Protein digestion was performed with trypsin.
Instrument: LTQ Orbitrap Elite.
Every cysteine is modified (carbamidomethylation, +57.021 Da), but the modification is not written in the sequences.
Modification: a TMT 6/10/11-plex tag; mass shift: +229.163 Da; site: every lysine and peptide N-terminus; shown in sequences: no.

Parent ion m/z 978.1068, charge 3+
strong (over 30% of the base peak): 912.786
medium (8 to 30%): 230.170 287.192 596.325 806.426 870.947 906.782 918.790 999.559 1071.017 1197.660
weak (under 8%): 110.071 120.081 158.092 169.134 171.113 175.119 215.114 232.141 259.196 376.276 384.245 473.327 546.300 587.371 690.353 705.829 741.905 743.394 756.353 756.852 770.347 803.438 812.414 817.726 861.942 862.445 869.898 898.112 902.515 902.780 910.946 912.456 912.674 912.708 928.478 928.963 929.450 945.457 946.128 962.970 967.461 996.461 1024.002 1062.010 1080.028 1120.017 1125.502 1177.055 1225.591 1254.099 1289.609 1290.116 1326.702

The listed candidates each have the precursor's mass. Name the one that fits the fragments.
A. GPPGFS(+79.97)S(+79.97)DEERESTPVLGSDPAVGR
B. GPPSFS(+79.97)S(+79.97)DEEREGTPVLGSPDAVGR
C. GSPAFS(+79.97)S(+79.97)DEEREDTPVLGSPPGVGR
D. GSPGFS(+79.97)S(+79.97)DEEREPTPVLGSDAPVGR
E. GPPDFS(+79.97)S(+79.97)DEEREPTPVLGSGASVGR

The answer is E. Count the b and y ions that match: 4 for A, 4 for B, 3 for C, 3 for D and 15 for E.

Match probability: 99%
Peak annotations: 120.081 F immonium; 158.092 y_1-NH3; 175.119 y_1; 215.114 y_2-NH3; 230.170 whole tag; 232.141 y_2; 259.196 a_1; 287.192 b_1; 384.245 b_2; 546.300 y_6; 596.325 b_4; 690.353 y_8; 741.905 y_15^2+; 743.394 b_5; 803.438 y_9; 806.426 y_16^2+; 812.414 b_6-H3PO4; 861.942 y_17-H2O^2+; 862.445 y_17-H2O^2+ 13C; 870.947 y_17^2+; 962.970 y_19-H3PO4^2+; 999.559 y_11; 1197.660 y_13; 1326.702 y_14